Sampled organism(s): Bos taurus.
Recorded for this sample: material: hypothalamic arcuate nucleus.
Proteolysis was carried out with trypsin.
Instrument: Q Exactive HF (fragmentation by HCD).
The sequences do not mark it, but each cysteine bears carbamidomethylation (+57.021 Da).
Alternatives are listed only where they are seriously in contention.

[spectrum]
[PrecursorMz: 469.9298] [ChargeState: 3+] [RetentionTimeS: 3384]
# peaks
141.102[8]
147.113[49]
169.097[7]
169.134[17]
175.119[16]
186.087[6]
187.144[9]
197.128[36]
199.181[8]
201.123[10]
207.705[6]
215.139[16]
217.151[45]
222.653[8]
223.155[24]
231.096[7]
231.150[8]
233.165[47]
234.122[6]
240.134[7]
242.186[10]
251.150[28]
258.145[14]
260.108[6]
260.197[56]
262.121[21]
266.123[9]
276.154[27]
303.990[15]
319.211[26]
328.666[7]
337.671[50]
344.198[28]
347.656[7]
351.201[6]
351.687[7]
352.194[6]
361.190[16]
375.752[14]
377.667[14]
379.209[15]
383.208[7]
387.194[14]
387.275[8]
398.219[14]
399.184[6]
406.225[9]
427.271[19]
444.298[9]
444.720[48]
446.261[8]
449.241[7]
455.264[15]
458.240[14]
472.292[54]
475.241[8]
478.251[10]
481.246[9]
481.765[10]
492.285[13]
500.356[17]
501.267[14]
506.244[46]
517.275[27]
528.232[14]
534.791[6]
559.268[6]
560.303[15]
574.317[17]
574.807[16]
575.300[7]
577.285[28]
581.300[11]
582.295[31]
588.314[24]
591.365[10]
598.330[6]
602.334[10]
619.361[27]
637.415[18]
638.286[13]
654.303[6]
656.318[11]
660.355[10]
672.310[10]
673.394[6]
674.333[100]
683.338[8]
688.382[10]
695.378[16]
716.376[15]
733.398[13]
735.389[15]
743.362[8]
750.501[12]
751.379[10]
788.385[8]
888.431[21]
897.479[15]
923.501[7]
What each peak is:
y2 260.197
y1 147.113
a2 233.165
b9++ 517.275
y10++ 574.317
b10++ 574.807
y5 560.303
y8 897.479
b6 735.389
b3 398.219
b8++ 481.765
y2-H2O 242.186
y4 446.261
y8++ 449.241
y6 673.394
b5 598.330
Interpretation: FIHISHLNADIK
Assignment confidence: very strong
Mods: none | Mass error: +0.4 ppm | Bond coverage: 10 of 11 | Protein match: NADH dehydrogenase [ubiquinone] 1 alpha subcomplex subunit 9, mitochondrial (NDUFA9, P34943) | Residues: 164-175 | Organism: Bos taurus | Neutral mass: 1406.768 Da | Stretches of unproven order: F1-I2